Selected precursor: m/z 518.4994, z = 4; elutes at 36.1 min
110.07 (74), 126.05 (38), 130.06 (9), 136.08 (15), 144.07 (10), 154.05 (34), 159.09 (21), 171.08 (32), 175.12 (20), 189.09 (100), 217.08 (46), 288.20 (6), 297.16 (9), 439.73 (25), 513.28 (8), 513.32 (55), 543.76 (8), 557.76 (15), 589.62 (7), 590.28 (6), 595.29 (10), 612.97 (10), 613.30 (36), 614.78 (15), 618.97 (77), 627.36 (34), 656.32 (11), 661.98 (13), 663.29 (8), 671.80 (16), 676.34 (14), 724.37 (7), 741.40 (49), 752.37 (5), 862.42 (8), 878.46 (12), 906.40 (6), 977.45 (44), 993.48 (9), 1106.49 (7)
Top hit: SEAGRVEYWDHNNPQIR
Confidence in the match: 99%
Precursor error: +0.8 ppm | Share of listed intensity explained: 62% | Cleavages seen: 11 of 16 | Order not shown by the fragments: G4-Y8, P14-Q15
Fragment annotation: 110.07 is imm H; 136.08 is imm Y; 159.09 is imm W; 175.12 is y1; 189.09 is a2; 217.08 is b2; 288.20 is y2; 439.73 is y7^2; 513.32 is y4; 590.28 is y9^2; 595.29 is y14^3; 618.97 is y15^3; 627.36 is y5; 661.98 is y16^3; 724.37 is y6-17; 741.40 is y6; 878.46 is y7; 993.48 is y8

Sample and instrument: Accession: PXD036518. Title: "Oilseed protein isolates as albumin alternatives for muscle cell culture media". The sample: organism: Brassica napus; material: rapeseed protein isolate; extract: alkaline extraction, acid precipitation, soluble at pH 7.2, ultrafiltration 3 kDa. The proteins underwent trypsin digestion. How were the spectra acquired? On Orbitrap Exploris 480, using HCD.